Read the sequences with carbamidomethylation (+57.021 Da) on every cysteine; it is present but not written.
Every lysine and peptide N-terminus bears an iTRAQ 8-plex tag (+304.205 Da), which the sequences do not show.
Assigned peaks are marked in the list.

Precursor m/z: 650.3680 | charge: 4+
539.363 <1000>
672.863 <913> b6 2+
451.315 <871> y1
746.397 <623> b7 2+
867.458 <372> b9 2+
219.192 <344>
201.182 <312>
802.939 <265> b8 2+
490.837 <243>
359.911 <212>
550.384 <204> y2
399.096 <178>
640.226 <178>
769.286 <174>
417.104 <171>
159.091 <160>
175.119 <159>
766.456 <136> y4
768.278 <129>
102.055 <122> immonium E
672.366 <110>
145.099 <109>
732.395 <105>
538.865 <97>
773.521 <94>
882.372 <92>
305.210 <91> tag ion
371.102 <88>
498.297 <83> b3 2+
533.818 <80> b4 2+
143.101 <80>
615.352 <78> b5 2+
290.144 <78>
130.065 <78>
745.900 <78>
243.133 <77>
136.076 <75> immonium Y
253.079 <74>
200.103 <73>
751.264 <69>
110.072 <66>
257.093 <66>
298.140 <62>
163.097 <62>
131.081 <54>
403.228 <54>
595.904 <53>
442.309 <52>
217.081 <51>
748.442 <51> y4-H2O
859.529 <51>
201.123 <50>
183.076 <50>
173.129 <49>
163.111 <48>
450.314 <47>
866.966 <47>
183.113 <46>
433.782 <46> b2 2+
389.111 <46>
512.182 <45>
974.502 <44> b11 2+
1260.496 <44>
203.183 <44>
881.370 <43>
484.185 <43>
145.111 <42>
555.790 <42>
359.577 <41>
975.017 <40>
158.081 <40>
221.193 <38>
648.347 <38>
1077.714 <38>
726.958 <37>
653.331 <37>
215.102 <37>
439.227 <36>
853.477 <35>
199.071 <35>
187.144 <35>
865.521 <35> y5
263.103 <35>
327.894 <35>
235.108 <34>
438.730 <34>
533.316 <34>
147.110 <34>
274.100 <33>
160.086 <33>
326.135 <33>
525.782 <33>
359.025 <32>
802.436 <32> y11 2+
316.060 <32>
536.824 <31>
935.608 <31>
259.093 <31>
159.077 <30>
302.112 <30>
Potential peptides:
1) KEEAYDFLEVDTVK	0.99
Mods: only the fixed ones | Chemical formula: C97[13C]21H188N25[15N]3O36 | Precursor mass error: +2.8 ppm | Cleavages seen: 12 of 13 | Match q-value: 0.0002 | Precursor neutral mass: 2597.443 Da | Stretches of unproven order: K1-E2

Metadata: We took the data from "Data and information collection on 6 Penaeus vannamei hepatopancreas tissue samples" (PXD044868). Sample origin: Penaeus vannamei. Conditions of this sample: material: hepatopancreas; treatment: white spot syndrome virus infection; time: 12 h post infection. Proteins were proteolysed with trypsin. Spectra were acquired on Q Exactive HF.